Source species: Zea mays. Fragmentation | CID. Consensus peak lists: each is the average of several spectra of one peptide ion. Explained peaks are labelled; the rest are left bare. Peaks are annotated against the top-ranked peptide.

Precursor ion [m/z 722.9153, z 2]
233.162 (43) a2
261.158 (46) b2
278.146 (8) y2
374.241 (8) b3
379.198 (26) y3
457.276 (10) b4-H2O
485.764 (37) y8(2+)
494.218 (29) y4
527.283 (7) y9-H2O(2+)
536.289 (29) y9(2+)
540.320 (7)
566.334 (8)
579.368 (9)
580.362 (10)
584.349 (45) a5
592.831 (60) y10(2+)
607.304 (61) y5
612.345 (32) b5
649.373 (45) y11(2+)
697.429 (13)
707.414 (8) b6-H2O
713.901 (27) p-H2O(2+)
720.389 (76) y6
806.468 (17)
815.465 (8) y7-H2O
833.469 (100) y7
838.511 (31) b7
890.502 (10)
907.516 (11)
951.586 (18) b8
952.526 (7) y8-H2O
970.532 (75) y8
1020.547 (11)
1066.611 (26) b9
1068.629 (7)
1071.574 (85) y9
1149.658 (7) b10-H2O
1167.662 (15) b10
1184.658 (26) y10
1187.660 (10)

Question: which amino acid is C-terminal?
K, lysine.

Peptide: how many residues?
A total of 12 residues.

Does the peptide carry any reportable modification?
Modifications to report: none.

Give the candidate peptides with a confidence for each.
FLLTHLLLDTMK, very high, 99%